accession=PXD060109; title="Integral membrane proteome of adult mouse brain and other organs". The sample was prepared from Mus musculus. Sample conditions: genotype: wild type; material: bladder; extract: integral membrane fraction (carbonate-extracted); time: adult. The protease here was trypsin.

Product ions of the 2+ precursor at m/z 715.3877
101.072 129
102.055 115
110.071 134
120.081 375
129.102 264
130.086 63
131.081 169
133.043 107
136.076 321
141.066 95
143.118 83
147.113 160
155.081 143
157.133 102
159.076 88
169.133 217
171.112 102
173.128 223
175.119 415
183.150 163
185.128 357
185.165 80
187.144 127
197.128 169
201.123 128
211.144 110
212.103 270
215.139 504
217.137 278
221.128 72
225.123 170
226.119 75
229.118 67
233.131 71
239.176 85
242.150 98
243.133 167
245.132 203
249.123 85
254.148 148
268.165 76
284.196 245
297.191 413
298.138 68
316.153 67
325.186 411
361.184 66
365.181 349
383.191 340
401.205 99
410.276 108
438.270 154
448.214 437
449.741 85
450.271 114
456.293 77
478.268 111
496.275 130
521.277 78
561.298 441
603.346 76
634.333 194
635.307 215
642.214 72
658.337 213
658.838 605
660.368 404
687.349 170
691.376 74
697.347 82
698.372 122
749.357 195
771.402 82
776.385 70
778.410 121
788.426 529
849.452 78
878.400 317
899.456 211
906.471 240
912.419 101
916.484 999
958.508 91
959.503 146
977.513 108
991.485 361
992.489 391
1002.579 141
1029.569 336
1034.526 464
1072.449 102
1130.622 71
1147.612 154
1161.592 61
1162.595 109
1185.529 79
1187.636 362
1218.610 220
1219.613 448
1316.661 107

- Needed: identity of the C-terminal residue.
  Arginine, R.

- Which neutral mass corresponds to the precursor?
  With 1.00728 as the proton mass, (m/z − 1.00728) × 2 = 1428.761 Da.

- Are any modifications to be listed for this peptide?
  Yes. Reportable: carbamidomethylation on E11.

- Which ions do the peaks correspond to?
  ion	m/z
y7	916.484
y6	788.426
a2	215.139
y4	561.298
y3	448.214
y1	175.119
y5	660.368
y10	1187.636
b4-H2O	383.191
y8	1029.569
y7-NH3	899.456
b2-H2O	225.123
b2	243.133
b5-H2O	496.275
Imm-Q	101.072
a1	102.055
b4	401.205
y7-H2O^2	449.741
y6-NH3	771.402
y9	1130.622
y2	361.184

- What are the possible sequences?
  ELGTIQQVISE(cam)R (good, 90%)

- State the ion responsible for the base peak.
  Assignment for m/z 916.484: y7, i.e. the last 7 residues (QQVISER), charge 1+.

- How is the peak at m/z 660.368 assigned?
  m/z 660.368 = y5; the last 5 residues (VISER), charge 1+.

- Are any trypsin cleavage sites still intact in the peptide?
  No missed sites.